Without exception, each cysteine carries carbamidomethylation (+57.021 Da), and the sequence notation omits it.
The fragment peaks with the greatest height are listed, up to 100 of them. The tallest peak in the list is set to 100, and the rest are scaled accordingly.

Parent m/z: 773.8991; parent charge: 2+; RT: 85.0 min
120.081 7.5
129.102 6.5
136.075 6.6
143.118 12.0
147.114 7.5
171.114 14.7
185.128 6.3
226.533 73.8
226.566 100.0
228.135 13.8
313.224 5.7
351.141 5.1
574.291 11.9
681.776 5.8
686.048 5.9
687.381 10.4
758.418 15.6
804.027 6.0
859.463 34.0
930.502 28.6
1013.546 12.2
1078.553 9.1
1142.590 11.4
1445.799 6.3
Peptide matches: {"GLGLEM[Oxidation]ATALAEAGAR": "90%"}
Modified residues: oxidation on M6
Molecular formula: C64H111N19O23S
Theoretical neutral mass: 1545.7821 Da
Backbone bonds with an ion: 7 of 15
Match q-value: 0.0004
Source protein: NAD-binding protein (FOMPIDRAFT_1026770, S8EP34)
Protein positions: 53-68
Measured neutral mass: 1545.784 Da
Order not fixed by the main ion series: G1-L2, L4-M6, A11-R16
Interpreted peaks:
m/z 143.118: a2
m/z 171.114: b2
m/z 228.135: b3
m/z 574.291: y6
m/z 687.381: y7
m/z 758.418: y8
m/z 859.463: y9
m/z 930.502: y10
m/z 1013.546: y11-CH4SO
m/z 1142.590: y12-CH4SO

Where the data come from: The sample was prepared from Fomitopsis pinicola. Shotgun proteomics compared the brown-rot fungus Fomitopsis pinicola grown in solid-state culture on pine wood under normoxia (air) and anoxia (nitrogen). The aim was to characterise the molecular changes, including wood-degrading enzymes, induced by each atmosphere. The enzyme used for digestion was trypsin. The measurements were made on Orbitrap Exploris 480.